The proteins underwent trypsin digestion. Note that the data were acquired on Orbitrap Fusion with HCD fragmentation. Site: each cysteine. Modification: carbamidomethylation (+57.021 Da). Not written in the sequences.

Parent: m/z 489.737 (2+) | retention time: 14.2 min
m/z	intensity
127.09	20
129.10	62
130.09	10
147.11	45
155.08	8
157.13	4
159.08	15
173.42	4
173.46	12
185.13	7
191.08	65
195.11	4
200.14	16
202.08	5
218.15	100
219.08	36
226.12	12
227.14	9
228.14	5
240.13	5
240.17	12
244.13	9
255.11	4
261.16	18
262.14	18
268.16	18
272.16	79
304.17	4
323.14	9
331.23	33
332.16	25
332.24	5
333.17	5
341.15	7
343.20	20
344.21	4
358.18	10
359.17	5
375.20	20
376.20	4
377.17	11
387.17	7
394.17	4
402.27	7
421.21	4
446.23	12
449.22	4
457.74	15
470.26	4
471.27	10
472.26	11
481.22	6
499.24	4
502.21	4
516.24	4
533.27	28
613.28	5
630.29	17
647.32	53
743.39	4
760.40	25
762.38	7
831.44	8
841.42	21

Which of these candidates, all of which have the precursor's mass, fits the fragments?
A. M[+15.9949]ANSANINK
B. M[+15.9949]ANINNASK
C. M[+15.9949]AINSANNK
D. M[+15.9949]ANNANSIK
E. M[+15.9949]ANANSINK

Result: C, M[+15.9949]AINSANNK. The number of matched b and y ions is 5 for A, 5 for B, 10 for C, 4 for D and 5 for E.

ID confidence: confident, 99%
What each peak is: 191.08: a2; 129.10: y1-H2O; 647.32: y6; 147.11: y1; 219.08: b2; 533.27: y5; 332.16: b3; 760.40: y7; 375.20: y3; 261.16: y2; 268.16: b3-CH4SO; 630.29: y6-NH3; 457.74: p-CH4SO++; 446.23: y4; 130.09: y1-NH3; 358.18: y3-NH3; 244.13: y2-NH3; 831.44: y8; 155.08: b2-CH4SO; 481.22: p-NH3++; 516.24: y5-NH3; 304.17: a3